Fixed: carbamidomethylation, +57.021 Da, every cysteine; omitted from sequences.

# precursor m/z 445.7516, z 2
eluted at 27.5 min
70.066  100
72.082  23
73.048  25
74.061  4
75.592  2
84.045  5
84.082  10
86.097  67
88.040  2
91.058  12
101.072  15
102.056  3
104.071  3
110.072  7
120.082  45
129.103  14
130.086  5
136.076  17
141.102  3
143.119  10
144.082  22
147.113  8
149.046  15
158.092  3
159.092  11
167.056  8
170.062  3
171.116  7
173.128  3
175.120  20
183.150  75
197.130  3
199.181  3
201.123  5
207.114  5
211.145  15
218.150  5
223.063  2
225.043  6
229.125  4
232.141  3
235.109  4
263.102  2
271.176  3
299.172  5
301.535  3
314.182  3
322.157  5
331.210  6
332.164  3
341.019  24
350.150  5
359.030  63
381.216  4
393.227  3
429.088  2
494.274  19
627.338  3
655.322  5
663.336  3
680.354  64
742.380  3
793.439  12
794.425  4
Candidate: PIWYVGR
Reliability: 99%
Could also be: none
Chemical formula: C44H63N11O9
Calculated mass: 889.4810 Da
Mass error: +8.6 ppm
Explained intensity: 53%
Backbone bonds with an ion: 6 of 6
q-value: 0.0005
Organism: Homo sapiens
Observed mass: 889.489 Da
Residues whose order the peaks leave open: none
Matched peaks:
70.066,immonium P
72.082,immonium V
86.097,immonium L/I
136.076,immonium Y
158.092,y1-NH3
159.092,immonium W
175.120,y1
183.150,a2
211.145,b2
232.141,y2
314.182,y3-NH3
322.157,int. WY-CO
331.210,y3
332.164,y5-NH3^2
350.150,int. WY
494.274,y4
680.354,y5
793.439,y6

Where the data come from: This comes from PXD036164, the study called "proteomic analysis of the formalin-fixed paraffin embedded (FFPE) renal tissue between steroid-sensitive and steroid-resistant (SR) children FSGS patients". The specimen is from Homo sapiens. Proteins were subjected to digestion with trypsin. MS instrument: Q Exactive HF | fragmentation: HCD.